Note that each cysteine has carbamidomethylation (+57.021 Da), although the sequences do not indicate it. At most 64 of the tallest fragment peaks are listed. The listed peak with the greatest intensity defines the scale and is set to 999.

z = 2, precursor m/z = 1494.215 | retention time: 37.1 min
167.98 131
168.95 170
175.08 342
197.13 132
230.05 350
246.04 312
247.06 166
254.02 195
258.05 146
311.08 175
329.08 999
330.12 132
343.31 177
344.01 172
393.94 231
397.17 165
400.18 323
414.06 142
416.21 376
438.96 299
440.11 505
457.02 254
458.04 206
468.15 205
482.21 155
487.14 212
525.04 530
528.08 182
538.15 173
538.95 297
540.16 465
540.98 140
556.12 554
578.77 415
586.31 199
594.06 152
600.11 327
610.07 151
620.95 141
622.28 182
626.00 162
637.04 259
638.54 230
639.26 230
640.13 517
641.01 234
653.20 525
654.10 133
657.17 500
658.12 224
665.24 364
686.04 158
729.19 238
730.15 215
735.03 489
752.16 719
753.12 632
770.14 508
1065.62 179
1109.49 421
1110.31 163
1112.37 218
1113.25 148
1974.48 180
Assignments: 329.08 = b3; 752.16 = b8-H2O; 556.12 = b6; 640.13 = b7-NH3; 770.14 = b8; 440.11 = b5-NH3; 657.17 = b7; 1109.49 = y20^2; 416.21 = y4; 230.05 = b2; 175.08 = y1; 600.11 = y6; 400.18 = b4; 246.04 = y2; 438.96 = b5-H2O; 538.95 = b6-NH3; 457.02 = b5; 729.19 = y7; 641.01 = b7-NH3 M+1; 639.26 = b7-H2O; 658.12 = b7 M+1; 487.14 = y5; 528.08 = a6; 311.08 = b3-H2O; 538.15 = b6-H2O
Possible peptides:
1. DNVAGVTLPVFESYQDGSDTYELAGLAR: 99%
Modified residues: none; Molecular formula: C131H199N33O47; Share of listed intensity explained: 51%; Cleavages seen: 13 of 27; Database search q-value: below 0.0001; Organism: Drosophila melanogaster; Order not fixed by the main ion series: D1-N2, P9-Y21, G25-L26

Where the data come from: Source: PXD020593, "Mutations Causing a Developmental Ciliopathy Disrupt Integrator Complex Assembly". Species listed for the study: Drosophila melanogaster and Homo sapiens. Sample details: strain: S2. The digestion used trypsin. Instrument | Orbitrap Fusion. Low-resolution MS/MS; allow 0.5 m/z on fragment masses.